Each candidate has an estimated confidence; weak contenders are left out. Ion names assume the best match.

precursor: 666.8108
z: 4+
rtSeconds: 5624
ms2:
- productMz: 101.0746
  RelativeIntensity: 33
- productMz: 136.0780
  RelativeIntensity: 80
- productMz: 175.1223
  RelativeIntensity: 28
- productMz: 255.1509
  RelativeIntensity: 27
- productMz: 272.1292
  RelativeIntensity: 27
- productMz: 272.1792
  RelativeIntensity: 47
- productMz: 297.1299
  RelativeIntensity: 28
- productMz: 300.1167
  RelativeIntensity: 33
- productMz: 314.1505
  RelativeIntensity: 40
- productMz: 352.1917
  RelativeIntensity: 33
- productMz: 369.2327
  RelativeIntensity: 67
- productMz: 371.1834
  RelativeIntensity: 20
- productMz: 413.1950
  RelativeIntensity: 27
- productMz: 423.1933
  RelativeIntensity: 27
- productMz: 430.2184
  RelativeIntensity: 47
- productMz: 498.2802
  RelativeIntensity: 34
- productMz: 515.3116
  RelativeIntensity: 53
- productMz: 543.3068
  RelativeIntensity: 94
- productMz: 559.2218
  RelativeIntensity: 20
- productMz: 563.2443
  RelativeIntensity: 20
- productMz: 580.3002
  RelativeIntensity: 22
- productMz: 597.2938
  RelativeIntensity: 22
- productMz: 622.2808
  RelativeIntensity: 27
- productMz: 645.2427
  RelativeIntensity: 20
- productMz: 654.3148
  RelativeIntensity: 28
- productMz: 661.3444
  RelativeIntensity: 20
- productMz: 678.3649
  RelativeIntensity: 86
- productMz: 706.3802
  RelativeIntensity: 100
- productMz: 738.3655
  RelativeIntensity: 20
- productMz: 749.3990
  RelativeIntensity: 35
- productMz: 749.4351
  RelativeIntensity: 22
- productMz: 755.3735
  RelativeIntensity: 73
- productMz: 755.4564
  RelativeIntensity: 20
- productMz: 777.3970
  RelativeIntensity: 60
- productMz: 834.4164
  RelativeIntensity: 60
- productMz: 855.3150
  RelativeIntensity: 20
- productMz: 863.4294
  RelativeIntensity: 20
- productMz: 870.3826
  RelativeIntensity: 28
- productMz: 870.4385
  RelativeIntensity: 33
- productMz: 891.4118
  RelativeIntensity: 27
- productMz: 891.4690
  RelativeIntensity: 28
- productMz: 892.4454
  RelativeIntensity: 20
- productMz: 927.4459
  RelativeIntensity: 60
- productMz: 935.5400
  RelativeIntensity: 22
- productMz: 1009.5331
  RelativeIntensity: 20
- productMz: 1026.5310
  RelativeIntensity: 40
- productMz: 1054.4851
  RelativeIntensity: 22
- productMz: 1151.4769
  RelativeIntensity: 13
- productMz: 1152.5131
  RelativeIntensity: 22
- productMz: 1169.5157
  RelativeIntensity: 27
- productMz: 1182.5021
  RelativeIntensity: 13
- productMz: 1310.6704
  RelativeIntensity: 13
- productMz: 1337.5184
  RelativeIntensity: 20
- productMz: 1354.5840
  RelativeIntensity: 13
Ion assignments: immonium Y = 136.08; y1 = 175.12; b2-NH3 = 300.12; y3-NH3 = 352.19; b3-NH3 = 413.20; internal-NNPP = 423.19; b3 = 430.22; b4 = 543.31; y5 = 597.29; y6 = 654.31; a5 = 678.36; b5 = 706.38; y7-NH3 = 738.37; y7 = 755.37; b6 = 777.40; b7 = 834.42; y8 = 870.38; y9 = 927.45; b9 = 1054.49; y11-NH3 = 1152.51; y11 = 1169.52; y13 = 1354.58
Candidate peptides:
#1 RC[Carbamidomethyl]LLYAGGYQQNAQNGDTGNNPPR (probable)
Modified residues: carbamidomethylation on C2; Chemical formula: C110H170N38O38S; Bonds covered: 14 of 23; Precursor neutral mass: 2663.214 Da

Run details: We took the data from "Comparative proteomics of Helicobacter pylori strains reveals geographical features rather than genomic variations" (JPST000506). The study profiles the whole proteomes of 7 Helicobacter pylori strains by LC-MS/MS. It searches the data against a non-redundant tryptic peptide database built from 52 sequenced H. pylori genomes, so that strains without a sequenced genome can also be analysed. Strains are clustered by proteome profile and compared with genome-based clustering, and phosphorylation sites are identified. Sample conditions: organism: Helicobacter pylori. Enzymatic digestion was performed using trypsin.